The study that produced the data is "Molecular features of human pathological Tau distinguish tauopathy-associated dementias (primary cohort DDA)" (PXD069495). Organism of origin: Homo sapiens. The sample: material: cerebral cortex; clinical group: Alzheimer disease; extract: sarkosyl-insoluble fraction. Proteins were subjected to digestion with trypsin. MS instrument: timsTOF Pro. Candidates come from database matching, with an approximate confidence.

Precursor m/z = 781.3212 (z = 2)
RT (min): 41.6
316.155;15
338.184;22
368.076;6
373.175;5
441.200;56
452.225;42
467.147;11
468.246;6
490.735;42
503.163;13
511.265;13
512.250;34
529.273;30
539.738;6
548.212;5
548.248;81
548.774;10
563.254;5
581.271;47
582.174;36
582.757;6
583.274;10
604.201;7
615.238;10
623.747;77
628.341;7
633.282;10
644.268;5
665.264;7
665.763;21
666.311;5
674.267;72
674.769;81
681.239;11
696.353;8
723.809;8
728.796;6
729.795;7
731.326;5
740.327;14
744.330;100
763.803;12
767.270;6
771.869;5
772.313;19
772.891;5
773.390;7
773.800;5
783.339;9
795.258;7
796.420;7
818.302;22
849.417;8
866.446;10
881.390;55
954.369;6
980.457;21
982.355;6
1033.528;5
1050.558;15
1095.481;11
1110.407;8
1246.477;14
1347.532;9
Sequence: DVTC(+47.98)DVHYENYR, 0.90
Protein: Septin-5 (SEPTIN5, Q99719)
Organism: Homo sapiens
What each peak is:
316.155;15 (b(3))
338.184;22 (y(2))
368.076;6 (TC(+47.98)D internal)
373.175;5 (unassigned)
441.200;56 (y(6)^2+)
452.225;42 (y(3))
467.147;11 (b(4))
468.246;6 (unassigned)
490.735;42 (y(7)^2+)
503.163;13 (unassigned)
511.265;13 (unassigned)
512.250;34 (unassigned)
529.273;30 (unassigned)
539.738;6 (y(8)-NH3^2+)
548.212;5 (unassigned)
548.248;81 (y(8)^2+)
548.774;10 (unassigned)
563.254;5 (y(4)-H2O)
581.271;47 (y(4))
582.174;36 (b(5))
582.757;6 (unassigned)
583.274;10 (unassigned)
604.201;7 (unassigned)
615.238;10 (y(9)-NH3^2+)
623.747;77 (y(9)^2+)
628.341;7 (unassigned)
633.282;10 (unassigned)
644.268;5 (unassigned)
665.264;7 (y(10)-H2O^2+)
665.763;21 (y(10)-NH3^2+)
666.311;5 (unassigned)
674.267;72 (y(10)^2+)
674.769;81 (y(10)^2+ M+1)
681.239;11 (b(6))
696.353;8 (unassigned)
723.809;8 (y(11)^2+)
728.796;6 (unassigned)
729.795;7 (unassigned)
731.326;5 (unassigned)
740.327;14 (unassigned)
744.330;100 (y(5))
763.803;12 (unassigned)
767.270;6 (unassigned)
771.869;5 (unassigned)
772.313;19 (p-H2O^2+)
772.891;5 (unassigned)
773.390;7 (unassigned)
773.800;5 (unassigned)
783.339;9 (unassigned)
795.258;7 (unassigned)
796.420;7 (unassigned)
818.302;22 (b(7))
849.417;8 (unassigned)
866.446;10 (unassigned)
881.390;55 (y(6))
954.369;6 (unassigned)
980.457;21 (y(7))
982.355;6 (unassigned)
1033.528;5 (unassigned)
1050.558;15 (unassigned)
1095.481;11 (y(8))
1110.407;8 (b(9))
1246.477;14 (y(9))
1347.532;9 (y(10))